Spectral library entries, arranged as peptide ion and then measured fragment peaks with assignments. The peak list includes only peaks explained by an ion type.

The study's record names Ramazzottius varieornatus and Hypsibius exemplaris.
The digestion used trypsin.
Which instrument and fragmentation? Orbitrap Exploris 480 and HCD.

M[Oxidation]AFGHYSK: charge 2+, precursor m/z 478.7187
110.071  400 = Imm-H
120.081  448 = Imm-F
129.102  367 = y1-H2O
130.086  244 = y1-NH3
136.076  194 = Imm-Y
147.113  306 = y1
155.081  110 = b2-CH4SO
191.085  999 = a2
195.087  113 = int GH
219.080  350 = b2
234.145  424 = y2
301.129  115 = int HY
302.150  146 = b3-CH4SO
342.156  238 = int FGH
358.151  150 = int GHY
366.148  130 = b3
369.683  156 = y6²⁺
397.208  312 = y3
446.720  684 = precursor-CH4SO²⁺
505.219  117 = int FGHY
534.266  176 = y4
591.289  538 = y5
738.357  777 = y6
809.395  380 = y7
Conf.: very strong, 99%